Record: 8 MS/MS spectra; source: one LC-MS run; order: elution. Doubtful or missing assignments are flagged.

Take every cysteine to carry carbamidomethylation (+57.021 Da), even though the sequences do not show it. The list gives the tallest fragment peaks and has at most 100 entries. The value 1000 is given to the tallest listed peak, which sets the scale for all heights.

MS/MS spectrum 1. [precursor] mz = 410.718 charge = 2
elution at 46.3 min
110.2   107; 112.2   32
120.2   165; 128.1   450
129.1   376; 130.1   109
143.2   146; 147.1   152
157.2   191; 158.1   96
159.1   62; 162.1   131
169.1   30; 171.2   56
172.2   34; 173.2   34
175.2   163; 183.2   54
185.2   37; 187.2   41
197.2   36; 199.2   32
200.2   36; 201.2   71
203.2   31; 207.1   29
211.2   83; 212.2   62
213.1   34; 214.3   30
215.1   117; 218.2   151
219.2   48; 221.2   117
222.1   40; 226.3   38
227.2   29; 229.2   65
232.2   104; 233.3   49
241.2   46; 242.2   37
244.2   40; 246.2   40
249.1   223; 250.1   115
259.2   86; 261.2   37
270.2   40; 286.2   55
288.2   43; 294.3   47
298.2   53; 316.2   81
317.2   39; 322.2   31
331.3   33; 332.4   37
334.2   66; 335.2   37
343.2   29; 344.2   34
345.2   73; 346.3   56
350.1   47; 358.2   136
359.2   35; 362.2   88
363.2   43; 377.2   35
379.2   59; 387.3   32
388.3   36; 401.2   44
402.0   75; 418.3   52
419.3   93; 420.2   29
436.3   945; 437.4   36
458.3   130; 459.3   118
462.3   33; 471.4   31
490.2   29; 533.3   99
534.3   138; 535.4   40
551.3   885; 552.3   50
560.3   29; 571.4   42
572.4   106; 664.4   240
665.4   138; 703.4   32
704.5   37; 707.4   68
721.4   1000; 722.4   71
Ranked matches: not identified
Observed mass: 819.421 Da

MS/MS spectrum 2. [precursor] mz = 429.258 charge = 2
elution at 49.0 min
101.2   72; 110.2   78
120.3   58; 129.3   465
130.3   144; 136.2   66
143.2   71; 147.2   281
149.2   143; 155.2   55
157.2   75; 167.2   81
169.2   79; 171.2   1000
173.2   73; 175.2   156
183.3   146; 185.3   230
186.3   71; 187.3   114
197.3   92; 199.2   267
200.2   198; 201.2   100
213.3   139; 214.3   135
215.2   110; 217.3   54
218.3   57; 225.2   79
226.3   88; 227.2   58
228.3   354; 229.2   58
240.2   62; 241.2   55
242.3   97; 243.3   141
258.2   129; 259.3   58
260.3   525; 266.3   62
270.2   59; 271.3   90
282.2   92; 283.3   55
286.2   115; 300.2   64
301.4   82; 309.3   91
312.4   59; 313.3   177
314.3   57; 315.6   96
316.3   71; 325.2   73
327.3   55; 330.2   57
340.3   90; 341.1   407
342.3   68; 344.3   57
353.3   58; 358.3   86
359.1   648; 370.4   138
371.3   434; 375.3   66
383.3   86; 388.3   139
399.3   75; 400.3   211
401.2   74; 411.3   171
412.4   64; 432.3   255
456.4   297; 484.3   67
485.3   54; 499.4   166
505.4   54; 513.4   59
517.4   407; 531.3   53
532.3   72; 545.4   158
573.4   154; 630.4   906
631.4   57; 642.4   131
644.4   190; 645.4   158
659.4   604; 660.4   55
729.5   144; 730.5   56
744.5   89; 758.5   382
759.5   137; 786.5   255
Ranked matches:
- AGVLEQLK - 98%
Mods: none; Cleavages seen: 7 of 7; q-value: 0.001; Observed mass: 856.501 Da; Residues the ladder does not order: none
Labelled peaks: 147.2 is y1, 260.3 is y2, 388.3 is y3, 517.4 is y4, 630.4 is y5, 729.5 is y6, 786.5 is y7, 228.3 is b3, 242.3 is y2-H2O, 243.3 is y2-NH3, 371.3 is y3-NH3, 499.4 is y4-H2O, 101.2 is a2, 313.3 is a4, 129.3 is b2 or y1-H2O, 631.4 is y5 iso1, 730.5 is y6 iso1

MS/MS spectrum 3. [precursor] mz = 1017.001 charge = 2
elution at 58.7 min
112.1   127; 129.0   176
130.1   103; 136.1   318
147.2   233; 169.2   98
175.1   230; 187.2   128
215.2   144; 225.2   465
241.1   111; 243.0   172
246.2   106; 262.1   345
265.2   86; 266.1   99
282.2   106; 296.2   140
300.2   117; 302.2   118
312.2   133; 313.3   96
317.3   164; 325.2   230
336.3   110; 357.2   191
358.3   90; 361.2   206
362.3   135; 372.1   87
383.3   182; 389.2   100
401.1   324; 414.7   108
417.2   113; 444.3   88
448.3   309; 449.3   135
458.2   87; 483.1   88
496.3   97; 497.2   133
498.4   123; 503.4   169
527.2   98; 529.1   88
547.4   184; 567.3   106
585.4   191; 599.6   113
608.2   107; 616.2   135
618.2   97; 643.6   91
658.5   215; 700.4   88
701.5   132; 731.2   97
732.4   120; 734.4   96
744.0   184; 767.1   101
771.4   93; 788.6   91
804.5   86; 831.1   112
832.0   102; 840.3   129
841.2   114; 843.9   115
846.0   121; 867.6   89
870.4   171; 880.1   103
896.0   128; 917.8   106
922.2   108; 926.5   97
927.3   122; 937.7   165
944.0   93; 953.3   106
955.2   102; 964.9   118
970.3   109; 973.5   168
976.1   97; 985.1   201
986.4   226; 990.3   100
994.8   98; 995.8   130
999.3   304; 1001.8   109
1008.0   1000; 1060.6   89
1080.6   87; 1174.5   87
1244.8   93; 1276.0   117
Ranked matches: unassigned
Observed mass: 2031.987 Da

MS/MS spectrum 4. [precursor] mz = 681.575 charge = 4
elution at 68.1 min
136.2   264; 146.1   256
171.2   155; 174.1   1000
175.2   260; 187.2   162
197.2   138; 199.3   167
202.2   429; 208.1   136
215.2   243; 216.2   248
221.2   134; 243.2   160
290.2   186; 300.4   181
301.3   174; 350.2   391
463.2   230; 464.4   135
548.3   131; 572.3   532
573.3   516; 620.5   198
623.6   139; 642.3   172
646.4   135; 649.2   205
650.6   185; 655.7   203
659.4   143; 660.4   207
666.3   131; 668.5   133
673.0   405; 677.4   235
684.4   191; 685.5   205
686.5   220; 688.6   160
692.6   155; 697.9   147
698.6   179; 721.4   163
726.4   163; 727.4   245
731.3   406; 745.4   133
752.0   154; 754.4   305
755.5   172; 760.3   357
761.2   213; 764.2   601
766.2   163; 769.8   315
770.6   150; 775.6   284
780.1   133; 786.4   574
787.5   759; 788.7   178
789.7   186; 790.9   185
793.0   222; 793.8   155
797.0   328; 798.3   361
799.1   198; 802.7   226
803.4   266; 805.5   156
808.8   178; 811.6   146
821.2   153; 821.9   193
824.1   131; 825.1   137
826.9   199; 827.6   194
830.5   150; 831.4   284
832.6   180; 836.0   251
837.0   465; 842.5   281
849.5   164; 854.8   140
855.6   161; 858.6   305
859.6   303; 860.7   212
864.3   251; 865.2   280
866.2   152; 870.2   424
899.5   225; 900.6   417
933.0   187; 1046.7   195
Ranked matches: unidentified
Observed mass: 2722.271 Da

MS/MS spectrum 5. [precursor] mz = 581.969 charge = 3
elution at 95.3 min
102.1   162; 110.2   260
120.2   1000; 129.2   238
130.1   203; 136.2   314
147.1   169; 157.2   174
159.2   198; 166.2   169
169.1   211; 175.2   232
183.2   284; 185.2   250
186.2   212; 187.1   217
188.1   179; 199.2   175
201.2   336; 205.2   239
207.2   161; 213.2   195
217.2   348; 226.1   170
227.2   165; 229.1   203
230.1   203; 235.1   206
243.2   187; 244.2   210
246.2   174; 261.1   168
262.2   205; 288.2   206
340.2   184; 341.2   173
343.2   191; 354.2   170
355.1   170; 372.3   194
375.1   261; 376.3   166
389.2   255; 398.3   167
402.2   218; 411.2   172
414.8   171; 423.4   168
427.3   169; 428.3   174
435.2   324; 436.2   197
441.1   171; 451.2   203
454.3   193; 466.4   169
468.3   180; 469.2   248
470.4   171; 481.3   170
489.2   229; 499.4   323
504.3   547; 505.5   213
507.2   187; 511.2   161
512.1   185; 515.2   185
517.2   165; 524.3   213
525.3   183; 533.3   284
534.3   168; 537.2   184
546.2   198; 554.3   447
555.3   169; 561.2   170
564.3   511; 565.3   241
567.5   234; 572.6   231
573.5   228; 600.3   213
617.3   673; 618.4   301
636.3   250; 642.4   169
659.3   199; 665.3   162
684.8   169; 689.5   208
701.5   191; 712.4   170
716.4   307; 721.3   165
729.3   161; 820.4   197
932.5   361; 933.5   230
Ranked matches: none found
Observed mass: 1742.885 Da

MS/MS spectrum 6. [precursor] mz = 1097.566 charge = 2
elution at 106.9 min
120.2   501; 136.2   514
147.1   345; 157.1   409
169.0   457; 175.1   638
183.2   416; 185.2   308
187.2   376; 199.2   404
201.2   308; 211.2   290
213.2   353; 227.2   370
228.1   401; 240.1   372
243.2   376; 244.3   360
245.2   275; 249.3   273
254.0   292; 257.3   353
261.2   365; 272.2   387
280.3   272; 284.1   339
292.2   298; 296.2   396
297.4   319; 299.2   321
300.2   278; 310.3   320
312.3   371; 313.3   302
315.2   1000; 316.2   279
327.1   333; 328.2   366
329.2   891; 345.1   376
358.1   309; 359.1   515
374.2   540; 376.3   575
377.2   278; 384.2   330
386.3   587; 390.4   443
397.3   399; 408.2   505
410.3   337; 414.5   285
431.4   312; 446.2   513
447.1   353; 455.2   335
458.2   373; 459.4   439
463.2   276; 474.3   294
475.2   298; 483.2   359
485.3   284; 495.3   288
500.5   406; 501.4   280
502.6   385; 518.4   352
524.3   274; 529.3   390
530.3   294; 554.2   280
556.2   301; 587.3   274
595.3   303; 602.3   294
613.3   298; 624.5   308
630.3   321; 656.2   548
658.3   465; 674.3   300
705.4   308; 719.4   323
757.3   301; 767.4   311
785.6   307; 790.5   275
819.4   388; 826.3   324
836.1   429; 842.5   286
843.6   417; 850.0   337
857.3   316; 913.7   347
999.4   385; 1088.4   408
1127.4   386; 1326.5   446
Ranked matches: unassigned
Observed mass: 2193.117 Da

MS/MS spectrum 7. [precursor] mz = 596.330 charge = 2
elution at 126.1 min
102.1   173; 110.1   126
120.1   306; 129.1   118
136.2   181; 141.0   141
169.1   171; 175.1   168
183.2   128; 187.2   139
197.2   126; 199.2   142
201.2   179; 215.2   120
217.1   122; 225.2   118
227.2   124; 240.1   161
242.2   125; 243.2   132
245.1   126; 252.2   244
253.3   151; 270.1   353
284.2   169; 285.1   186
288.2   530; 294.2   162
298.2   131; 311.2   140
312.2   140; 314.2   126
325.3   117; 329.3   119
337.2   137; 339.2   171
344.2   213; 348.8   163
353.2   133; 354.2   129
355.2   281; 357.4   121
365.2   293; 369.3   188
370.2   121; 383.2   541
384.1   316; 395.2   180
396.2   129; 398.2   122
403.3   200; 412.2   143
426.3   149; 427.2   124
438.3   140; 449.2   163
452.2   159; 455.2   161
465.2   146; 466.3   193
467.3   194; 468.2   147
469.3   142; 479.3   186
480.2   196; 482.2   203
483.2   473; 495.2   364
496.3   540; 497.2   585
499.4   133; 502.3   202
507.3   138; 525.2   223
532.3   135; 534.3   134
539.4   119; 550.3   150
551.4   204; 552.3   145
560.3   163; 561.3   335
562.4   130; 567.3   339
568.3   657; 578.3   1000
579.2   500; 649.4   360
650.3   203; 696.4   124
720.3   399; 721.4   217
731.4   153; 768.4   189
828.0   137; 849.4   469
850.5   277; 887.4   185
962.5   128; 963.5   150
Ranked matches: not identified
Observed mass: 1190.645 Da

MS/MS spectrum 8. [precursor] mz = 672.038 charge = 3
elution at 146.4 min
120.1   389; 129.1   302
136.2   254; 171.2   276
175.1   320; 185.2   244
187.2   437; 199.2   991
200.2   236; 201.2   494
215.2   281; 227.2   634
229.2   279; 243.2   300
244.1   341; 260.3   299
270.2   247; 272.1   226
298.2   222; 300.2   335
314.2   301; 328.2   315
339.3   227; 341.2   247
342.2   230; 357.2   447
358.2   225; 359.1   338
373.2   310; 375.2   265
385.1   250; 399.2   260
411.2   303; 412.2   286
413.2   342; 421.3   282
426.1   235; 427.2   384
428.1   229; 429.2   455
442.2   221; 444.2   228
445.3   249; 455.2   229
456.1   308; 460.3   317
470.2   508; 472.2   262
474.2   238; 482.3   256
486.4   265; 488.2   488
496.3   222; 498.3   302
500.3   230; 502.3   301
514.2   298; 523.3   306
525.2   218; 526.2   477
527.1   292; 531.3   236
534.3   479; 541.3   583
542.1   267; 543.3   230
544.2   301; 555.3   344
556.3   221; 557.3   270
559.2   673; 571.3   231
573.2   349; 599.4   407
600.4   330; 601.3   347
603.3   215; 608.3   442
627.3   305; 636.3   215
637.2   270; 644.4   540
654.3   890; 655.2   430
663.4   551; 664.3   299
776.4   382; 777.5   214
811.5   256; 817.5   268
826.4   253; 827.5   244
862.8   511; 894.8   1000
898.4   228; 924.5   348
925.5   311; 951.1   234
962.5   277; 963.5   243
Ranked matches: no confident match
Observed mass: 2013.092 Da

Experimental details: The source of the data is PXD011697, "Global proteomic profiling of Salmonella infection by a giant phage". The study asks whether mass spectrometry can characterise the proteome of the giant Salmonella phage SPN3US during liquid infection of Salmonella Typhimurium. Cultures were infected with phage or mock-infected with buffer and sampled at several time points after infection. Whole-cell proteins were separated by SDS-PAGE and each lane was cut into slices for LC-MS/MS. Sample conditions: organism: Salmonella enterica serovar Typhimurium; material: cells; medium: M9CA medium with glucose. Proteolysis was carried out with trypsin. MS instrument: Orbitrap Fusion Lumos. Fragment m/z values are accurate only to about 0.5.